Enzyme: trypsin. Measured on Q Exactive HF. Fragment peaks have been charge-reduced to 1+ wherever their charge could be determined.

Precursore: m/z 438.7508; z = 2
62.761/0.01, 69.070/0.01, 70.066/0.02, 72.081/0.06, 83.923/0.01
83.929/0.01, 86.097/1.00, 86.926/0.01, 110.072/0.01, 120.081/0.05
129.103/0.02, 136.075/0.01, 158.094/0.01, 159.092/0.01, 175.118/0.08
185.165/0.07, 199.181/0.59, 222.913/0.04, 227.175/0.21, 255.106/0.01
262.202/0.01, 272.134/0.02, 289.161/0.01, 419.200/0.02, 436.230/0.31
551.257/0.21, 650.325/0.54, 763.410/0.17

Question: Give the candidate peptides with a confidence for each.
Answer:
  ILVDFNR (confidence 99%)

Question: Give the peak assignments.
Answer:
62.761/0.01 [none], 69.070/0.01 [none], 70.066/0.02 [none], 72.081/0.06 [immonium V], 83.923/0.01 [none]
83.929/0.01 [none], 86.097/1.00 [immonium L/I], 86.926/0.01 [none], 110.072/0.01 [none], 120.081/0.05 [immonium F]
129.103/0.02 [none], 136.075/0.01 [none], 158.094/0.01 [y1-17], 159.092/0.01 [none], 175.118/0.08 [y1]
185.165/0.07 [none], 199.181/0.59 [a2], 222.913/0.04 [none], 227.175/0.21 [b2], 255.106/0.01 [none]
262.202/0.01 [none], 272.134/0.02 [y2-17], 289.161/0.01 [y2], 419.200/0.02 [y3-17], 436.230/0.31 [y3]
551.257/0.21 [y4], 650.325/0.54 [y5], 763.410/0.17 [y6]

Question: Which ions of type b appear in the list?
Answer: b2.

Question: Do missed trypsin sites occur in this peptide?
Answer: No missed sites.

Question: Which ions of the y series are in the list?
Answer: y1, y2, y3, y4, y5 and y6.